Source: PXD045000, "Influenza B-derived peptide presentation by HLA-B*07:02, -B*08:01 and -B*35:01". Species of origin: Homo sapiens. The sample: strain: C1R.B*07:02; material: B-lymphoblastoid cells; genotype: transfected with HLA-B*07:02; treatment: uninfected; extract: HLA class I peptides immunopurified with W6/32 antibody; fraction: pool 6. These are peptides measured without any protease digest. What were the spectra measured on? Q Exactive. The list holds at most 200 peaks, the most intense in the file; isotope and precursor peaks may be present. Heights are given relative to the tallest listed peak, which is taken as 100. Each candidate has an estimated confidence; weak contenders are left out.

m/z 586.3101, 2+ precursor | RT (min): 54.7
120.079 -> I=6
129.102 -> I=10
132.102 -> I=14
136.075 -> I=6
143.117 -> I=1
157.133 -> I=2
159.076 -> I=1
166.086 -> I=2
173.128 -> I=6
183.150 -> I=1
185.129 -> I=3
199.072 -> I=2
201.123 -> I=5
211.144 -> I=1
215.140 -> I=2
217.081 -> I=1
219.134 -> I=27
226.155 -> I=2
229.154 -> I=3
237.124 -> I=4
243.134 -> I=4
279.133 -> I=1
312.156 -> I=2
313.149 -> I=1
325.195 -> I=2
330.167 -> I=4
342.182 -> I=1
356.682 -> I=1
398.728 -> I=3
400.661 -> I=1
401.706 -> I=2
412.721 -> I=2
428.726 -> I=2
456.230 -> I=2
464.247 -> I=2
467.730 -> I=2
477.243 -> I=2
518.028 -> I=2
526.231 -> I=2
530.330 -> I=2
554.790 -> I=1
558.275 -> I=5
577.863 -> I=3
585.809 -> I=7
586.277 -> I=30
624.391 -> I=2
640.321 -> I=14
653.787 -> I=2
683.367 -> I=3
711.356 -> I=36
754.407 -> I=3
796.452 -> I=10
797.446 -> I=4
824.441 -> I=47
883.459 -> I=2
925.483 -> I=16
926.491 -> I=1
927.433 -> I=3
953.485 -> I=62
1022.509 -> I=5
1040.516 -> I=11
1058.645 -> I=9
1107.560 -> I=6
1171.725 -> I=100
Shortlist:
1. APRWEALESL (99%)
Modified residues: none; Calculated mass: 1170.6033 Da; Intensity explained: 50%; Bonds covered: 6 of 9; Order not fixed by the main ion series: A1-R3, W4-E5
Fragment matches:
mz,ion
953.485,b8
824.441,b7
711.356,b6
219.134,y2
925.483,a8
640.321,b5
132.102,y1
1040.516,b9
1022.509,b9-H2O
201.123,y2-H2O
243.134,internal-LE
330.167,y3-H2O
185.129,internal-AL
199.072,internal-ES-H2O
412.721,b7^2
477.243,b8^2
157.133,internal-AL-CO
325.195,b3
215.140,internal-LE-CO
217.081,internal-ES
926.491,a8 iso1